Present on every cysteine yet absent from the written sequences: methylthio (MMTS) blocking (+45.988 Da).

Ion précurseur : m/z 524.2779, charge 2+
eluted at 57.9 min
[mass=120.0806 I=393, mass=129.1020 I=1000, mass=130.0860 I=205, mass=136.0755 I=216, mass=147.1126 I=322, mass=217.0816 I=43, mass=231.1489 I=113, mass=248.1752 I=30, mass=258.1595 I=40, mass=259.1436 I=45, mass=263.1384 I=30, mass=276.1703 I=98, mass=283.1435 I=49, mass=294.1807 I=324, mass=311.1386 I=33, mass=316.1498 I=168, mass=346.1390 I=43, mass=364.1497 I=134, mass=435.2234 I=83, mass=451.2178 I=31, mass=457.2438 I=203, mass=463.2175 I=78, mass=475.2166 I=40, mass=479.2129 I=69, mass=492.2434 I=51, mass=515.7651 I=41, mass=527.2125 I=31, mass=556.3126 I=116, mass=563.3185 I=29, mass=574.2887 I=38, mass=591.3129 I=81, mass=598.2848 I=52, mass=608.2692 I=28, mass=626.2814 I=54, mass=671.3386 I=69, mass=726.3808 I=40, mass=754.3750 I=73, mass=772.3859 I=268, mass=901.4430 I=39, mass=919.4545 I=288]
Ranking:
1. KFTDVYFK (99%)
Monoisotopic mass: 1046.5437 Da
Mass error: -2.3 ppm
Matched intensity: 92%
Bond coverage: 7 of 7
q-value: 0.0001
Protein: Large ribosomal subunit protein uL6 N-terminal domain-containing protein (AXG93_4421s1160, A0A176WI35)
Position in protein: 155-162
Residues whose order the peaks leave open: none
What each peak is: 120.08 = F immonium | 129.10 = y1-H2O+ | 130.09 = y1-NH3+ | 136.08 = Y immonium | 147.11 = y1+ | 217.08 = int. TD | 248.18 = a2+ | 258.16 = b2-H2O+ | 259.14 = b2-NH3+ | 263.14 = int. VY | 276.17 = b2+ | 283.14 = int. YF-CO | 294.18 = y2+ | 311.14 = int. YF | 316.15 = int. TDV | 346.14 = int. FTD-H2O | 364.15 = int. FTD | 457.24 = y3+ | 463.22 = int. FTDV | 475.22 = b4-NH3+ | 479.21 = int. TDVY | 492.24 = b4+ | 515.77 = precursor-NH3++ | 556.31 = y4+ | 563.32 = a5+ | 574.29 = b5-NH3+ | 591.31 = b5+ | 671.34 = y5+ | 726.38 = a6+ | 754.38 = b6+ | 772.39 = y6+ | 901.44 = b7+ | 919.45 = y7+

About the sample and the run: The material is from Marchantia polymorpha. Enzymatic digestion was performed using trypsin. The measurements used Orbitrap Exploris 480 as the mass spectrometer and HCD for fragmentation.